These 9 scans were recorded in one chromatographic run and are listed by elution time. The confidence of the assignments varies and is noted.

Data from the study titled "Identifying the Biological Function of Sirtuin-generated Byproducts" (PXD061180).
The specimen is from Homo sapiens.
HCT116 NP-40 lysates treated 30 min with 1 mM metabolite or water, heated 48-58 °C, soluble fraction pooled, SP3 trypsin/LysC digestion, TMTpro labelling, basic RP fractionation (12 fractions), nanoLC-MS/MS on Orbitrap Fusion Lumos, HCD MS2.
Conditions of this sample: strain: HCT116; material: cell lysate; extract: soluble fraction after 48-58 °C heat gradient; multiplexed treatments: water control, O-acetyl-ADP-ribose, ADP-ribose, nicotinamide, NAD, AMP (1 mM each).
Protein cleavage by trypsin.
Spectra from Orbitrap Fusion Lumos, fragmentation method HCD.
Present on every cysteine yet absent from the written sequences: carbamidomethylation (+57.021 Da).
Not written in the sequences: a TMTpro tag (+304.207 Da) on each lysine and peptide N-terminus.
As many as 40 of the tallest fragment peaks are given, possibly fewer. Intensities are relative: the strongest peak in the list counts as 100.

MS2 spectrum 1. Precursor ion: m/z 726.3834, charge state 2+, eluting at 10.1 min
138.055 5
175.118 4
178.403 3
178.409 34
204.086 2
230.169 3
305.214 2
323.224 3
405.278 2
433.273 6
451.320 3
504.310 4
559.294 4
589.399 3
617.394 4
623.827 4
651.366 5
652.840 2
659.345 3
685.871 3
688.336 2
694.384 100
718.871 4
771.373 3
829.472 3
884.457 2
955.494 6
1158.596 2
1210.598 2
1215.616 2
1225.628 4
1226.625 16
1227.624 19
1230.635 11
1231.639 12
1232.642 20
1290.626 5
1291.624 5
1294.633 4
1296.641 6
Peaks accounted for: 175.118 = y1, 559.294 = y4, 688.336 = y5, 433.273 = b1, 504.310 = b2, 617.394 = b3, 771.373 = y6-CH4SO, 884.457 = y7-CH4SO, 955.494 = y8-CH4SO, 829.472 = b5-CH4SO, 405.278 = a1, 589.399 = a3, 694.384 = precursor-CH4SO++, 305.214 = tag ion
Top candidate: QALM[Oxidation]EQQQR
Probability: 90%
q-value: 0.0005
Species: Homo sapiens

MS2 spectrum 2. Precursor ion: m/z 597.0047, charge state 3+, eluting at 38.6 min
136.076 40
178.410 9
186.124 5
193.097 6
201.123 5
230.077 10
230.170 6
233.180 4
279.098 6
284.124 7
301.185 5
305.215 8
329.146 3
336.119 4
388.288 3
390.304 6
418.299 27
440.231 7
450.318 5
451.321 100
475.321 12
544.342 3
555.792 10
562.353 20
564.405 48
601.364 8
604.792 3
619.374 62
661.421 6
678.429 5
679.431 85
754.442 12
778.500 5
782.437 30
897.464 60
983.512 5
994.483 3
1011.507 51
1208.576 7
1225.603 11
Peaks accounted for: 451.321 = y1, 564.405 = y2, 679.431 = y3, 778.500 = y4, 418.299 = b1, 475.321 = b2, 562.353 = b3, 619.374 = b4, 782.437 = b5, 897.464 = b6, 1011.507 = b7, 1225.603 = b9, 661.421 = y3-H2O, 544.342 = b3-H2O, 601.364 = b4-H2O, 994.483 = b7-NH3, 1208.576 = b9-NH3, 390.304 = a1, 754.442 = a5, 983.512 = a7, 230.077 = int DN, 279.098 = int YD, 329.146 = int DNV, 336.119 = int GYD, 136.076 = immonium Y, 305.215 = tag ion
Top candidate: IGSGYDNVDIK
Probability: 99%
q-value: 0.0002
Species: Homo sapiens

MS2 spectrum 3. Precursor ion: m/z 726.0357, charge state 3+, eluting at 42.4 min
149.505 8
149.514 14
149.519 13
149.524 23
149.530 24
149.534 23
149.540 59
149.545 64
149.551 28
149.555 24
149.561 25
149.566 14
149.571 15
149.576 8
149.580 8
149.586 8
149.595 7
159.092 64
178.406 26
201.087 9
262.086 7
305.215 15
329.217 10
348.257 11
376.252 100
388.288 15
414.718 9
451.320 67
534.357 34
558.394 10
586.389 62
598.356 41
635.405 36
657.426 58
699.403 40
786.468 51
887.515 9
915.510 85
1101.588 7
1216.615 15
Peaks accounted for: 451.320 = y1, 598.356 = y2, 699.403 = y3, 376.252 = b1, 586.389 = b3, 657.426 = b4, 786.468 = b5, 915.510 = b6, 1101.588 = b7, 1216.615 = b8, 534.357 = y2-CH4SO, 635.405 = y3-CH4SO, 414.718 = y4-H2O++, 348.257 = a1, 558.394 = a3, 887.515 = a6, 201.087 = int AE, 262.086 = int NM[Oxidation], 159.092 = immonium W, 305.215 = tag ion
Top candidate: APLAEEWDNM[Oxidation]TM[Oxidation]K
Probability: 99%
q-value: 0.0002
Species: Homo sapiens

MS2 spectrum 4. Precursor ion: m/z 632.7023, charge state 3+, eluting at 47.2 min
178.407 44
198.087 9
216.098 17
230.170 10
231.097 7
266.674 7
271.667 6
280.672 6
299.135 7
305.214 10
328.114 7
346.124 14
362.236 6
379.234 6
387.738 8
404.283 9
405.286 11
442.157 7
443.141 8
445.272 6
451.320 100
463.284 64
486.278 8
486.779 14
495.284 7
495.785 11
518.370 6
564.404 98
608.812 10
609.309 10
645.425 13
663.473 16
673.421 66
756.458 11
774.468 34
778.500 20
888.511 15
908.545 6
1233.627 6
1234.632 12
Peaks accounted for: 451.320 = y1, 564.404 = y2, 663.473 = y3, 778.500 = y4, 362.236 = b1, 463.284 = b2, 673.421 = b4, 774.468 = b5, 888.511 = b6, 1233.627 = b9, 445.272 = b2-H2O, 756.458 = b5-H2O, 645.425 = a4, 198.087 = int TN-H2O, 216.098 = int TN, 231.097 = int TE, 328.114 = int TED-H2O, 346.124 = int TED, 305.214 = tag ion
Top candidate: GTPLTNTEDVLK
Probability: 99%
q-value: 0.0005
Species: Homo sapiens

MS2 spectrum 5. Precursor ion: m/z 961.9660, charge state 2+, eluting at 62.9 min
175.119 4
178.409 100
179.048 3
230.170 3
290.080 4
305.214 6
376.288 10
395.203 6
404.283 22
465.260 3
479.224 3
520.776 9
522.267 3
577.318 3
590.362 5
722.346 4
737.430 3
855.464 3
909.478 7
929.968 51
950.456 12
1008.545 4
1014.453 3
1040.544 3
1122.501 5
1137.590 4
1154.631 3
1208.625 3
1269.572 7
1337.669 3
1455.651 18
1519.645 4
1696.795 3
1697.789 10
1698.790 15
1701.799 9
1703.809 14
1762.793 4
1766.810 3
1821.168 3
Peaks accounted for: 175.119 = y1, 1014.453 = y8, 1519.645 = y12, 404.283 = b1, 590.362 = b2, 737.430 = b3, 909.478 = b5, 1008.545 = b6, 1137.590 = b7, 1208.625 = b8, 1337.669 = b9, 522.267 = y4-CH4SO, 722.346 = y6-CH4SO, 950.456 = y8-CH4SO, 1122.501 = y10-CH4SO, 1269.572 = y11-CH4SO, 1455.651 = y12-CH4SO, 376.288 = a1, 929.968 = precursor-CH4SO++, 305.214 = tag ion
Top candidate: VWFGDVEAETM[Oxidation]YR
Probability: 99%
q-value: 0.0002

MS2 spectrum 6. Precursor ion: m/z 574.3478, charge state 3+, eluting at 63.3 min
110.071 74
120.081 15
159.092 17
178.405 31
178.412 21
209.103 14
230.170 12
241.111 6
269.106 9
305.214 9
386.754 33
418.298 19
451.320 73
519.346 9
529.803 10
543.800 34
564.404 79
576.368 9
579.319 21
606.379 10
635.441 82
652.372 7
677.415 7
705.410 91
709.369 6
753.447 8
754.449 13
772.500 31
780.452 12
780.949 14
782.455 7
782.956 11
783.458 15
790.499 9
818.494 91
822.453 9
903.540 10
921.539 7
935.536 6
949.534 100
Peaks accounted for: 451.320 = y1, 564.404 = y2, 635.441 = y3, 772.500 = y4, 386.754 = y4++, 903.540 = y5, 652.372 = y9++, 418.298 = b1, 519.346 = b2, 576.368 = b3, 705.410 = b4, 818.494 = b5, 949.534 = b6, 543.800 = b7++, 579.319 = b8++, 677.415 = a4, 790.499 = a5, 921.539 = a6, 209.103 = int HA, 241.111 = int MH-CO, 269.106 = int MH, 110.071 = immonium H, 305.214 = tag ion
Top candidate: ITGEIMHALK
Probability: 99%
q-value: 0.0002
Species: Homo sapiens

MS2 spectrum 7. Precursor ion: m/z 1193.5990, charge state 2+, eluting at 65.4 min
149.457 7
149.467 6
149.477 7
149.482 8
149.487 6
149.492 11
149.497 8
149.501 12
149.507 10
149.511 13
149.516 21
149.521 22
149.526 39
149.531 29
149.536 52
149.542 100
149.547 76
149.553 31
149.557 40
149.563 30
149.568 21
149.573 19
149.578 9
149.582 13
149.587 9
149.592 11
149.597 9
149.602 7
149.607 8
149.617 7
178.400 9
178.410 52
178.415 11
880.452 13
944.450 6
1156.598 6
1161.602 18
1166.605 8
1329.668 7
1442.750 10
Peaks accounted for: 944.450 = y8, 1166.605 = b8, 1329.668 = b9, 1442.750 = b10, 880.452 = y8-CH4SO, 1156.598 = y10-CH4SO, 1161.602 = precursor-CH4SO++
Top candidate: TTLCGTLDYLPPEM[Oxidation]IEGR
Probability: 60%
Also possible: another sequence or form [40%]

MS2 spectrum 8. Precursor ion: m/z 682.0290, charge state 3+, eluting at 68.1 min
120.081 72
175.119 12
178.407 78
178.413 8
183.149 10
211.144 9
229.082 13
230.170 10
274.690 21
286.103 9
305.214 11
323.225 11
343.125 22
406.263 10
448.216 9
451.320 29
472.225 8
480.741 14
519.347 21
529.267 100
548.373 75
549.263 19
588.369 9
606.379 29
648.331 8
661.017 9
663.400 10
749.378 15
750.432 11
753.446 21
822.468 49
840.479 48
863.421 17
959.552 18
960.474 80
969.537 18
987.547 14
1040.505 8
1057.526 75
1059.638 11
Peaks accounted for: 175.119 = y1, 448.216 = y4, 549.263 = y5, 648.331 = y6, 749.378 = y7, 863.421 = y8, 960.474 = y9, 480.741 = y9++, 1057.526 = y10, 529.267 = y10++, 406.263 = b1, 519.347 = b2, 606.379 = b3, 753.446 = b4, 840.479 = b5, 987.547 = b6, 472.225 = y9-NH3++, 1040.505 = y10-NH3, 588.369 = b3-H2O, 822.468 = b5-H2O, 969.537 = b6-H2O, 959.552 = a6, 120.081 = immonium F, 305.214 = tag ion
Top candidate: TLSFSFPPNTVTGSER
Probability: 99%
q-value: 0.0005
Species: Homo sapiens

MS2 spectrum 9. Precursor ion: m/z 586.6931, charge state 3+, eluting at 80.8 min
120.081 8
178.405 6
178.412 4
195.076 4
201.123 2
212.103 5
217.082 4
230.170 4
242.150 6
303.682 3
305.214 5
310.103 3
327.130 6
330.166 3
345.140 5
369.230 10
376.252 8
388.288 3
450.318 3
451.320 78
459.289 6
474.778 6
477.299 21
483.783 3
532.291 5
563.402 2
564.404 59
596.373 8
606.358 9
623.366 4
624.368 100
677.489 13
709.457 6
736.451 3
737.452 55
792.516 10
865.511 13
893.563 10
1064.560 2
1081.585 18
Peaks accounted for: 451.320 = y1, 564.404 = y2, 677.489 = y3, 792.516 = y4, 893.563 = y5, 376.252 = b1, 477.299 = b2, 624.368 = b3, 737.452 = b4, 865.511 = b5, 1081.585 = b7, 459.289 = b2-H2O, 606.358 = b3-H2O, 1064.560 = b7-NH3, 596.373 = a3, 709.457 = a4, 217.082 = int TD, 242.150 = int LQ, 327.130 = int QTD-H2O, 330.166 = int TDL, 345.140 = int QTD, 120.081 = immonium F, 305.214 = tag ion
Top candidate: ATFLQTDLLK
Probability: 99%
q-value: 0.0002
Species: Homo sapiens